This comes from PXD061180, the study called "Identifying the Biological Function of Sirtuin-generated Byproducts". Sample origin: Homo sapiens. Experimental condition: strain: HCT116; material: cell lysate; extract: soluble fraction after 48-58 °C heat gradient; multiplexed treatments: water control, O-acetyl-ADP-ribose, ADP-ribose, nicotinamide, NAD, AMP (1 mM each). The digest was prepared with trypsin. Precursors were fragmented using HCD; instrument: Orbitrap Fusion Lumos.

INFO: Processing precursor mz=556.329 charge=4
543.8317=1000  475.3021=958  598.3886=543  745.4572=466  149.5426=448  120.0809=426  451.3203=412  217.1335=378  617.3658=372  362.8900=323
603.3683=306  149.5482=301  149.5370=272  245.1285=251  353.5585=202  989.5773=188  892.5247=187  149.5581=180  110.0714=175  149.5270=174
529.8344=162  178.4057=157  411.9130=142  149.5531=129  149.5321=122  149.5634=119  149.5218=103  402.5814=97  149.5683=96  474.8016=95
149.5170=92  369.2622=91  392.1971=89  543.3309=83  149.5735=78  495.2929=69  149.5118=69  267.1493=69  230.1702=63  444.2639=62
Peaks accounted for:
b4^2+: 543.8317
b3^2+: 475.3021
y2: 598.3886
y3: 745.4572
imm(F): 120.0809
y1: 451.3203
int FP-CO: 217.1335
b5^2+: 617.3658
b4^3+: 362.8900
int FP: 245.1285
y5: 989.5773
y4: 892.5247
imm(H): 110.0714
b5^3+: 411.9130
b1^2+: 369.2622
int FPF: 392.1971
y5^2+: 495.2929
b6^3+: 444.2639
Matches:
  (tmtpro)-K(tmtpro)PDHFPFFFK(tmtpro) 0.99
Modified residues: a TMTpro tag on the N-terminus, a TMTpro tag on K1 and a TMTpro tag on K10; Monoisotopic mass: 2221.2870 Da; Matched intensity: 64%; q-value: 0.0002; From protein: RNA helicase aquarius (AQR, O60306); Protein's organism: Homo sapiens; Order not fixed by the main ion series: P2-D3